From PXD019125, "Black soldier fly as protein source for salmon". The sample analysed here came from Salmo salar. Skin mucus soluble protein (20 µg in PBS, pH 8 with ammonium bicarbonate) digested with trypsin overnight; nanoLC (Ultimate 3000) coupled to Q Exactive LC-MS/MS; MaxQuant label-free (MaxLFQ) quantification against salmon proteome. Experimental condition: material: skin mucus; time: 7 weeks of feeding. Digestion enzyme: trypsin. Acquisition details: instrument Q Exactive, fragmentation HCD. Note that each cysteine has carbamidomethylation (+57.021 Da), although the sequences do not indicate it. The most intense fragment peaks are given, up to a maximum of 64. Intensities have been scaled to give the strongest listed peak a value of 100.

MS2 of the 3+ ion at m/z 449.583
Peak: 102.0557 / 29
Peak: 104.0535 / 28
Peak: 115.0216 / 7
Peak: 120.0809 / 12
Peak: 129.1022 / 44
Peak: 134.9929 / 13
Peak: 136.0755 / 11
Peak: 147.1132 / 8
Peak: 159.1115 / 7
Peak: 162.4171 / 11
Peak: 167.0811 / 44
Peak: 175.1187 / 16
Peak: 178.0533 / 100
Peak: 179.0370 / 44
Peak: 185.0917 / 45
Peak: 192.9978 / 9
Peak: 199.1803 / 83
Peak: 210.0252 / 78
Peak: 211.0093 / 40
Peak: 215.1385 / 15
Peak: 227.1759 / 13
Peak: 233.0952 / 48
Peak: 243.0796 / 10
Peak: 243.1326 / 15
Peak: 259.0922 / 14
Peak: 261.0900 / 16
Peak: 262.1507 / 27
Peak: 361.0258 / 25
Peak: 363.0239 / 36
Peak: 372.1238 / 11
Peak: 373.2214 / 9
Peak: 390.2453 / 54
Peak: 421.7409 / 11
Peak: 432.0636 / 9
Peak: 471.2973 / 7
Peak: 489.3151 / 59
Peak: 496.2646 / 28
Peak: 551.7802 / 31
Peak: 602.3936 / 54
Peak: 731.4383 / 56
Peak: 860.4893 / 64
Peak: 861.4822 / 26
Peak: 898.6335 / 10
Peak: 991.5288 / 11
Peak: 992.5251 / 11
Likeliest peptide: LLEMEEIVKSR
Match confidence: almost certain
Molecular formula: C58H103N15O19S
Calculated mass: 1345.7275 Da
Intensity explained: 55%
Cleavages seen: 9 of 10
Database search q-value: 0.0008
Source protein: Myosin-9 (LOC106586497, A0ABM3DVN7)
Taxon: Salmo salar
Identified fragments:
Peak: 102.0557 / 29 immonium E
Peak: 104.0535 / 28 immonium M
Peak: 115.0216 / 7 n/a
Peak: 120.0809 / 12 n/a
Peak: 129.1022 / 44 n/a
Peak: 134.9929 / 13 n/a
Peak: 136.0755 / 11 n/a
Peak: 147.1132 / 8 n/a
Peak: 159.1115 / 7 n/a
Peak: 162.4171 / 11 n/a
Peak: 167.0811 / 44 n/a
Peak: 175.1187 / 16 y1
Peak: 178.0533 / 100 n/a
Peak: 179.0370 / 44 n/a
Peak: 185.0917 / 45 n/a
Peak: 192.9978 / 9 n/a
Peak: 199.1803 / 83 a2
Peak: 210.0252 / 78 n/a
Peak: 211.0093 / 40 n/a
Peak: 215.1385 / 15 int LE-CO
Peak: 227.1759 / 13 b2
Peak: 233.0952 / 48 int EM-CO
Peak: 243.0796 / 10 int EM-H2O
Peak: 243.1326 / 15 int LE
Peak: 259.0922 / 14 int EE
Peak: 261.0900 / 16 int EM
Peak: 262.1507 / 27 y2
Peak: 361.0258 / 25 n/a
Peak: 363.0239 / 36 n/a
Peak: 372.1238 / 11 n/a
Peak: 373.2214 / 9 y3-NH3
Peak: 390.2453 / 54 y3
Peak: 421.7409 / 11 y7-H2O(2+)
Peak: 432.0636 / 9 n/a
Peak: 471.2973 / 7 y4-H2O
Peak: 489.3151 / 59 y4
Peak: 496.2646 / 28 y8(2+)
Peak: 551.7802 / 31 y9-H2O(2+)
Peak: 602.3936 / 54 y5
Peak: 731.4383 / 56 y6
Peak: 860.4893 / 64 y7
Peak: 861.4822 / 26 n/a
Peak: 898.6335 / 10 n/a
Peak: 991.5288 / 11 y8
Peak: 992.5251 / 11 y8 isotope